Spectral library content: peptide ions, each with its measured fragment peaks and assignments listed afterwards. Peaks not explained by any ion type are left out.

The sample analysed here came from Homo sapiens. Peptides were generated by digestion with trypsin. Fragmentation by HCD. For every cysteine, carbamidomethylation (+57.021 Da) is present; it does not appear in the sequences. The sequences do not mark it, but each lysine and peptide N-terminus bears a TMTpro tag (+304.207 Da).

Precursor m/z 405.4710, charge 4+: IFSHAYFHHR
110.071,1.000 "imm(H)"
120.081,0.593 "imm(F)"
175.119,0.303 "y1"
418.300,0.266 "b1"
305.216,0.203 "intact tag"
312.178,0.161 "y2"
390.305,0.111 "a1"
830.405,0.110 "y6"
759.367,0.106 "y5"
136.076,0.104 "imm(Y)"
225.098,0.100 "SH internal"
652.399,0.097 "b3"
395.233,0.092 "b4++"
596.304,0.087 "y4"
565.368,0.082 "b2"
430.752,0.081 "b5++"
449.236,0.077 "y3"
209.103,0.070 "HA internal"
156.592,0.044 "y2++"
181.109,0.044 "HA-CO internal"
225.122,0.044 "y3++"
295.152,0.043 "y2-NH3"
386.229,0.039 "b4-H2O++"
634.390,0.038 "b3-H2O"
296.136,0.035 "SHA internal"
323.161,0.034 "y7+++"
158.093,0.034 "y1-NH3"
484.236,0.033 "y7++"
278.125,0.031 "SHA-H2O internal"
372.166,0.030 "FSH internal"
197.103,0.030 "SH-CO internal"
112.087,0.028 "imm(R-NH3)"
415.708,0.025 "y6++"
354.156,0.025 "FSH-H2O internal"
298.658,0.022 "y4++"
813.389,0.021 "y6-NH3"
207.088,0.021 "SH-H2O internal"
448.199,0.021 "YFH internal"
Conf.: confident, 99%

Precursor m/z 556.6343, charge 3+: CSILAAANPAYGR
665.361,1.000 "b3"
563.292,0.633 "y5"
552.277,0.625 "b2"
778.445,0.338 "b4"
890.445,0.304 "y9"
677.335,0.263 "y6"
748.371,0.245 "y7"
819.408,0.244 "y8"
465.246,0.208 "b1"
637.367,0.204 "a3"
534.267,0.195 "b2-H2O"
849.483,0.139 "b5"
1003.530,0.117 "y10"
466.241,0.114 "y4"
175.119,0.109 "y1"
169.097,0.102 "PA internal"
282.150,0.102 "y5++"
647.351,0.100 "b3-H2O"
546.266,0.095 "y5-NH3"
115.086,0.088 "AA-CO internal"
143.081,0.088 "AA internal"
395.203,0.086 "y3"
524.283,0.075 "a2"
185.128,0.069 "LA internal"
378.177,0.069 "y3-NH3"
232.140,0.063 "y2"
136.075,0.062 "imm(Y)"
660.308,0.062 "y6-NH3"
141.102,0.055 "PA-CO internal"
158.092,0.054 "y1-NH3"
212.103,0.050 "NP internal"
920.521,0.048 "b6"
283.140,0.046 "ANP internal"
186.087,0.043 "AN internal"
332.160,0.041 "PAY internal"
157.133,0.038 "LA-CO internal"
215.113,0.036 "y2-NH3"
305.215,0.035 "intact tag"
256.165,0.025 "LAA internal"
112.087,0.025 "imm(R-NH3)"
Conf.: confident, 99%